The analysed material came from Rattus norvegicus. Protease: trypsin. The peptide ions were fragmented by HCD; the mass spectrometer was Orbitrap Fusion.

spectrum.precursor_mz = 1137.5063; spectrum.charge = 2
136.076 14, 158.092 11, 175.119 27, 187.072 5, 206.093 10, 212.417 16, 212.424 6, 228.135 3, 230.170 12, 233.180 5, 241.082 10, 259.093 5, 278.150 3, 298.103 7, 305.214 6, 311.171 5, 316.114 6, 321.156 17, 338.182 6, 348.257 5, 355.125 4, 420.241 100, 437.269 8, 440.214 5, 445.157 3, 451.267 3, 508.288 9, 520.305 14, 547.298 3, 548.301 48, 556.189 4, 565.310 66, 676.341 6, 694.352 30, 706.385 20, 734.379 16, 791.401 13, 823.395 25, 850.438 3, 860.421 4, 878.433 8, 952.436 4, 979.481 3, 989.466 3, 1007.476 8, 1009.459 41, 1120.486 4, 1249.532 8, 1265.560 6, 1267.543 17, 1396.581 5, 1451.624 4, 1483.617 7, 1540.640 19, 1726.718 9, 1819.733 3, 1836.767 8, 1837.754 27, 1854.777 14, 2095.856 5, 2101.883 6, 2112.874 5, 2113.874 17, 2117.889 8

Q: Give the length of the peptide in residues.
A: Number of residues: 17.

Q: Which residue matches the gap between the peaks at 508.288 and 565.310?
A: The peaks are 57.022 apart, matching glycine (G) with residue mass 57.021.

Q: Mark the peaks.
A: 175.119 = y1 +R, 338.182 = y2 +Y, 451.267 = y3 +I, 508.288 = y4 +G, 565.310 = y5 +G, 694.352 = y6 +E, 823.395 = y7 +E, 952.436 = y8 +E, 1009.459 = y9 +G, 1267.543 = y11 +EE, 1396.581 = y12 +E, 1483.617 = y13 +S, 1540.640 = y14 +G, 1726.718 = y15 +W, 1854.777 = y16 +Q, 420.241 = b1 +[TMTpro]-D, 548.301 = b2 +Q, 734.379 = b3 +W, 791.401 = b4 +G, 878.433 = b5 +S, 1007.476 = b6 +E, 1265.560 = b8 +EE, 1451.624 = b10 +GE, 158.092 = y1-NH3, 321.156 = y2-NH3, 676.341 = y6-H2O, 1120.486 = y10-H2O, 1249.532 = y11-H2O, 1836.767 = y16-H2O, 1837.754 = y16-NH3, 860.421 = b5-H2O, 989.466 = b6-H2O, 520.305 = a2, 706.385 = a3, 850.438 = a5, 979.481 = a6, 187.072 = internal EG, 228.135 = internal GGI, 241.082 = internal EE-H2O, 259.093 = internal EE, 298.103 = internal EEG-H2O, 316.114 = internal EEG, 445.157 = internal EEEG, 136.076 = Imm-Y, 305.214 = tag ion

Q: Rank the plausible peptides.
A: [TMTpro]-DQWGSEEEGEEEGGIYR, 99%

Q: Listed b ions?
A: b1, b2, b3, b4, b5, b6, b8 and b10.

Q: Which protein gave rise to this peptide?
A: CDC42 effector protein (Rho GTPase binding) 4 (Predicted), isoform CRA_a (Cdc42ep4, A0A8I5Y758), residues 219 to 235.